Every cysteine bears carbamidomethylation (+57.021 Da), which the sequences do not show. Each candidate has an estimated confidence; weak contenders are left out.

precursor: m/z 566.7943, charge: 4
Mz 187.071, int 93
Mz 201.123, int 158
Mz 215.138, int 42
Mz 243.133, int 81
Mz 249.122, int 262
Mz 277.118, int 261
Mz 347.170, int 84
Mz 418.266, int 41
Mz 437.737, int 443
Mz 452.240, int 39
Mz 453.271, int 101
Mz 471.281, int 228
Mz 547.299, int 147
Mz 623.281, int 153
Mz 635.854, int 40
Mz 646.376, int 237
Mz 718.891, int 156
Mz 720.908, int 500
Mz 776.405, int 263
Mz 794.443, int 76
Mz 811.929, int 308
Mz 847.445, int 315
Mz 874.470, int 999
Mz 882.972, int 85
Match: ADIEAAAADAYAKEFVDRLPK
Match probability: 0.90
Not ruled out: n/a
Calculated mass: 2263.1485 Da
Precursor mass error: -0.2 ppm
Precursor neutral mass: 2263.148 Da
Order taken from the database: A1-D2, I3-A5, A10-K21
Peak identities: {"y_12²⁺": 718.89, "y_13²⁺": 776.41, "y_14²⁺": 811.93, "y_15²⁺": 847.45, "y_16²⁺": 882.97, "b_2": 187.07, "y_16-NH3²⁺": 874.47, "int. IE-CO": 215.14, "int. IE": 243.13, "int. EF-CO": 249.12, "int. EF": 277.12}

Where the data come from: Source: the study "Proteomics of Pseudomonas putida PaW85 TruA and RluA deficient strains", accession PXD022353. Sample: Pseudomonas putida KT2440. Sample conditions: strain: PaW85 (KT2440 isogenic); material: whole cells; genotype: rluA deletion; medium: M9 glucose + casamino acids; time: mid-log phase. The digesting enzyme was trypsin. Instrument for these spectra: LTQ Orbitrap XL.